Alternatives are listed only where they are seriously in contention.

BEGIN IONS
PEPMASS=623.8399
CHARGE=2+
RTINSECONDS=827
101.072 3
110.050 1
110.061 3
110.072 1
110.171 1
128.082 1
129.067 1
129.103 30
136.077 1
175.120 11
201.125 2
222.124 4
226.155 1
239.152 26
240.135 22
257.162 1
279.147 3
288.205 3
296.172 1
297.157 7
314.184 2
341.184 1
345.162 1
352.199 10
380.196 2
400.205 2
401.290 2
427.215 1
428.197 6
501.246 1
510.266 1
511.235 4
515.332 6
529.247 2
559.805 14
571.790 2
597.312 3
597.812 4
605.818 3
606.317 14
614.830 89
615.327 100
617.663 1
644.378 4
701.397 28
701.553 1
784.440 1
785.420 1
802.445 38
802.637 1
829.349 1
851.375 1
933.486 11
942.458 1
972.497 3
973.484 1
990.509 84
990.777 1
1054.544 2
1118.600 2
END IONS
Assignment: QKGMTGENLLR, 99%
Modified residues: none
Mass error: +12.3 ppm
Bond coverage: 10 of 10
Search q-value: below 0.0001
Taxon: Acididesulfobacillus acetoxydans
Observed mass: 1245.665 Da
Fragment matches: 175.12 -> y1+ +R | 288.21 -> y2+ +L | 401.29 -> y3+ +L | 515.33 -> y4+ +N | 644.38 -> y5+ +E | 701.40 -> y6+ +G | 802.45 -> y7+ +T | 933.49 -> y8+ +M | 990.51 -> y9+ +G | 1118.60 -> y10+ +K | 559.81 -> y10++ | 257.16 -> b2+ +QK | 314.18 -> b3+ +G | 784.44 -> y7-H2O+ | 785.42 -> y7-NH3+ | 972.50 -> y9-H2O+ | 973.48 -> y9-NH3+ | 239.15 -> b2-H2O+ | 240.14 -> b2-NH3+ | 296.17 -> b3-H2O+ | 297.16 -> b3-NH3+ | 427.22 -> b4-H2O+ | 428.20 -> b4-NH3+ | 529.25 -> b5-NH3+ | 829.35 -> b8-NH3+ | 1054.54 -> b10-H2O+ | 101.07 -> a1+ | 614.83 -> parent-H2O++ | 615.33 -> parent-NH3++

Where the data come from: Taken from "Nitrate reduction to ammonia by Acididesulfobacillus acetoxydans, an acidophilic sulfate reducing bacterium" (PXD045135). Biological source: Acididesulfobacillus acetoxydans. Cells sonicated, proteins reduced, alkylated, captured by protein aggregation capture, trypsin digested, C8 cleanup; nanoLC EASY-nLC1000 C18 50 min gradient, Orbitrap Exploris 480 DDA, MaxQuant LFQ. Sample conditions: strain: DSM 29876; material: cells; medium: anoxic basal medium with glycerol and yeast extract; time: mid-exponential phase; treatment: sulfate as electron acceptor (20 mM sulfate). Digestion of the proteins employed trypsin. Data were collected with HCD fragmentation on Orbitrap Exploris 480.